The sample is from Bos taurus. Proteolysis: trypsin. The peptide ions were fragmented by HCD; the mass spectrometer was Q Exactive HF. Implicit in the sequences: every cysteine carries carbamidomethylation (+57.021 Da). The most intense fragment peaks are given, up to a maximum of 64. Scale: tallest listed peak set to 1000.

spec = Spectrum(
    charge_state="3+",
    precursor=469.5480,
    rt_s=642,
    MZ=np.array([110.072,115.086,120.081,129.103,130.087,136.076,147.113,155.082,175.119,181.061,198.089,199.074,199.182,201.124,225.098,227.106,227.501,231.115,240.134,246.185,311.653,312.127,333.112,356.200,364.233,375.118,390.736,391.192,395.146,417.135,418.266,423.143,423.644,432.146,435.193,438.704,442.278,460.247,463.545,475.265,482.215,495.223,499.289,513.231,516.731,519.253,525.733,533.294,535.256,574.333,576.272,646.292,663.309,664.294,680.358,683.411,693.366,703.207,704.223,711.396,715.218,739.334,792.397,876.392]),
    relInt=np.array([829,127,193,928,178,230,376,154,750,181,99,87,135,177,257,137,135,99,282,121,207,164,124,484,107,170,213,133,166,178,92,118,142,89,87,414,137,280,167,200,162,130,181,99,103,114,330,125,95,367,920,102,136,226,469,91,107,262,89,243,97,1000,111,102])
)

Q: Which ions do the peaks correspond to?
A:
175.119 → y1 +R
391.192 → y3 +TD
519.253 → y4 +Q
576.272 → y5 +G
739.334 → y6 +Y
876.392 → y7 +H
438.704 → y7^2
482.215 → y8^2 +S
525.733 → y9^2 +S
516.731 → y9-18^2
513.231 → b5-18
463.545 → p-18^3
312.127 → int(SSH)
110.072 → imm(H)
136.076 → imm(Y)

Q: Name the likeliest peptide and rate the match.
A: QDLSSHYGQTDR
Posterior probability: 99%
Alternative assignments: none

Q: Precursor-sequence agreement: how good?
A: The expected m/z is 469.5480, making the error 0.0 ppm.

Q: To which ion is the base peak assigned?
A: The ion at m/z 739.334 is y6, corresponding to the last 6 residues (YGQTDR), charge 1+.